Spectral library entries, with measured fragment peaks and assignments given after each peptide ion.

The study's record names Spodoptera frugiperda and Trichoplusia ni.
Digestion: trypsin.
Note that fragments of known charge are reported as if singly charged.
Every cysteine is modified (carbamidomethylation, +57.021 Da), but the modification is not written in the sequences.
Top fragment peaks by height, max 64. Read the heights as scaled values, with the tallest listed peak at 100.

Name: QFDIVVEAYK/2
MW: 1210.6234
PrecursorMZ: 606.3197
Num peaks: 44
120.081 32 immonium F
128.448 6
129.102 14 y1-H2O
130.085 9 y1-NH3
136.076 39 immonium Y
137.304 9
147.113 32 y1
147.389 11
147.409 94
159.093 8
166.088 9
175.120 9
178.236 20
201.124 13
202.438 9
215.139 11
227.962 8
230.129 14
231.113 49
248.139 14 a2
253.118 16
259.108 14 b2-NH3
310.177 13 y2
328.187 11 internal DIV
373.151 16 b3-H2O
373.368 10
374.134 39 b3-NH3
381.216 17 y3
417.796 10
459.224 30
487.222 10 b4-NH3
492.246 12 y4-H2O
510.257 34 y4
585.307 12 b5-H2O
597.311 72 p-H2O++
609.327 68 y5
708.395 100 y6
800.420 13
813.418 16 b7-H2O
821.471 14 y7
859.452 12
884.463 12 b8-H2O
905.919 10
936.501 85 y8
Probability correct: 0.99

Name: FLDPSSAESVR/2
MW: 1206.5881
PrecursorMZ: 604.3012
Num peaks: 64
120.081 24 immonium F
129.102 3
130.086 1
141.102 1
147.113 5
147.391 2
147.415 3
175.119 3 y1
181.097 2
183.076 1
183.149 1
184.071 1
185.092 2 internal PS
198.123 4
209.092 4
211.143 2
212.065 1
226.118 5
233.165 30 a2
243.108 1
260.196 5
261.160 9 b2
278.149 4
306.145 9
312.192 2
349.189 1
361.220 4 y3
371.230 1
376.185 12 b3
394.209 4
407.247 2
407.700 1
413.242 1
423.224 3
441.234 16
447.203 1
474.230 1 y9++
490.262 2 y4
491.280 1
502.299 3
554.294 1
561.301 3 y5
576.302 2
592.312 5
596.333 1
630.319 4 y6-H2O
648.332 10 y6
705.397 3
706.398 3
726.847 3
735.363 16 y7
783.389 1
803.340 1
813.483 20
819.437 1
832.416 100 y8
884.516 2
929.422 3
947.446 40 y9
981.576 6
1060.542 2
1070.520 1
1078.624 9
1181.522 1
Probability correct: 0.99

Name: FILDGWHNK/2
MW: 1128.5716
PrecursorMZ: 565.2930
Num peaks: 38
120.081 27 immonium F
129.102 3 y1-H2O
136.076 2
147.113 3 y1
159.092 6 immonium W
187.145 3
199.181 1
201.086 1
233.165 70 a2
252.110 2 internal HN
261.159 28 b2
272.124 7
294.182 5
365.221 5
373.207 1
381.172 1
398.215 14 y3
491.762 3 y8++
495.208 1 internal GWHN
496.198 3 internal DGWH
567.286 1
581.284 3
609.279 4
624.298 1 y5-NH3
641.317 22 y5
723.325 4
724.316 3
738.332 2 y6-H2O
739.864 1
741.331 3
745.412 8
756.343 31 y6
851.416 5 b7-H2O
852.402 7 y7-NH3
869.427 100 b7
889.374 1
982.514 5 y8
1129.587 48 p
Probability correct: 0.99

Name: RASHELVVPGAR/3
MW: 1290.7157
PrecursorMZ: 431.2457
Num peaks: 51
120.081 3
129.102 1
149.045 3
151.042 1
155.082 1 internal PG
158.093 1 b3++
167.056 4
169.052 2
175.119 6 y1
185.165 2 internal LV-CO
197.128 1 internal VP
200.619 8 y4++
207.113 1
208.953 2
212.625 12
213.160 1 internal LV
215.139 1
226.119 3 internal PGA
226.622 12 b4++
243.142 2
286.151 2 y3-NH3
287.184 1 a3
303.178 5 y3
315.177 3 b3
340.199 2
343.018 3
344.974 3
359.029 7
360.030 8
361.027 55
383.206 15 y4-NH3
383.723 3
400.231 71 y4
415.037 2
424.242 6 a4
452.237 26 b4
482.275 2 y5-NH3
499.300 27 y5
551.246 2
553.285 16 a5
581.279 100 b5
598.368 29 y6
648.361 4
666.368 15 a6
694.364 65 b6
711.453 15 y7
765.439 6 a7
793.433 22 b7
840.496 4 y8
864.505 3 a8
892.499 2 b8
Probability correct: 0.99

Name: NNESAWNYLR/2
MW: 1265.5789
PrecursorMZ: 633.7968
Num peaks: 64
142.061 2
159.092 4 immonium W
167.046 2
170.057 2
175.119 12 y1
184.072 11
195.040 5
201.099 3 a2
212.067 15 b2-NH3
216.099 2 internal NE-CO
226.082 2 internal NE-H2O
229.093 24 b2
244.093 3 internal NE
251.122 1
271.177 2 y2-NH3
288.203 6 y2
296.087 3
299.099 1
301.130 2 internal WN
306.072 1
313.114 2
323.099 3
324.083 8
340.127 1 b3-H2O
341.109 12 b3-NH3
358.136 12 b3
365.109 2
383.120 2
393.104 4
400.147 2
410.131 5
411.116 3
427.156 2 b4-H2O
428.141 4 b4-NH3
434.237 2 y3-NH3
436.144 2
451.267 10 y3
464.135 2
481.167 3
482.153 2
548.284 4 y4-NH3
565.310 29 y4
622.260 1
717.339 1
734.368 5 y5-NH3
751.390 60 y5
805.401 2 y6-NH3
822.427 49 y6
891.451 2 y7-H2O
892.437 3 y7-NH3
909.459 100 y7
987.380 2
988.364 2
1020.489 11 y8-H2O
1038.502 53 y8
1048.482 3
1117.497 2
1135.511 5 y9-NH3
1145.500 5
1152.544 3 y9
1162.530 8
1163.520 8
1214.526 2
1232.540 3
Probability correct: 0.99

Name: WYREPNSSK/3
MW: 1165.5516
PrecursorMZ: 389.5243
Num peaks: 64
129.103 22 y1-H2O
130.066 8
130.087 14 y1-NH3
132.081 25
136.076 7 immonium Y
144.081 2
147.113 18 y1
159.092 47 immonium W
170.060 100
173.129 13
178.235 3
199.108 2
201.124 4
216.134 6 y2-H2O
234.145 12 y2
262.152 8
268.127 2
299.138 2 internal PNS
303.143 7
305.126 4
320.170 5
321.177 9 y3
322.150 2
355.070 4
365.665 2
374.173 2
377.172 2
383.849 3 p-NH3+++
392.674 2
418.194 3 y4-NH3
421.221 5
432.189 2
435.219 4 y4
449.214 9 internal YRE
478.224 7
481.741 6 y8-H2O++
497.245 4 internal REPN
504.220 3
532.272 8 y5
546.270 3 internal YREP
577.293 13
590.272 10
618.267 11 b4-NH3
632.315 3
643.304 5 y6-H2O
660.312 18
671.305 2
719.347 11
729.332 5
730.321 2
747.344 12
789.372 2
798.352 2
806.379 13
816.363 8
817.417 10 y7
829.360 7 b6-NH3
834.375 8
835.367 3
851.395 2
852.386 8
945.444 4
963.456 11 y8-NH3
980.481 59 y8
Probability correct: 0.99